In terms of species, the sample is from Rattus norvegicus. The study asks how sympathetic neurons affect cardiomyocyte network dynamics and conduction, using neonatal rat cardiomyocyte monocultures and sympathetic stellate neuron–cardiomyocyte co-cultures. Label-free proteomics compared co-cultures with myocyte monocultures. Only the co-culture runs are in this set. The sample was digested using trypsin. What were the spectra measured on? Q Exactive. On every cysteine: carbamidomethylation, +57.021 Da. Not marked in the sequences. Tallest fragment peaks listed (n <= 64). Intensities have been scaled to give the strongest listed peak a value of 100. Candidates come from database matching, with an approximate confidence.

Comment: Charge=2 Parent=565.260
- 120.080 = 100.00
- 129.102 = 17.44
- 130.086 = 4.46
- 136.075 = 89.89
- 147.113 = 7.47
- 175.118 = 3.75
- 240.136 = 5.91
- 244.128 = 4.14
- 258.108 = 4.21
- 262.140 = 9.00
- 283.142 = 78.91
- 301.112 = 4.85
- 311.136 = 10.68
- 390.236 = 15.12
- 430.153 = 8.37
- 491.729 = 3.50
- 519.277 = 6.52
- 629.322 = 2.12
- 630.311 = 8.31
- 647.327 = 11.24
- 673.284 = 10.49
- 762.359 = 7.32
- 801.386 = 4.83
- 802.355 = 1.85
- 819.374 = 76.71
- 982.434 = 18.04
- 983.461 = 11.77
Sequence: FYGDQEKDK [0.99]
Mods: none
Molecular formula: C50H72N12O18
Matched intensity: 94%
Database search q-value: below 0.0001
From protein: Calreticulin (Calr, P18418)
Precursor neutral mass: 1128.505 Da
Fragment annotation: y1 147.113 | y2 262.140 | y3 390.236 | y4 519.277 | y5 647.327 | y6 762.359 | y7 819.374 | y8 982.434 | y8++ 491.729 | b2 311.136 | y1-H2O 129.102 | y1-NH3 130.086 | y2-H2O 244.128 | y5-H2O 629.322 | y5-NH3 630.311 | y7-H2O 801.386 | y7-NH3 802.355 | a2 283.142 | int(QE) 258.108 | int(GDQ) 301.112 | int(GDQE) 430.153 | immonium F 120.080 | immonium Y 136.075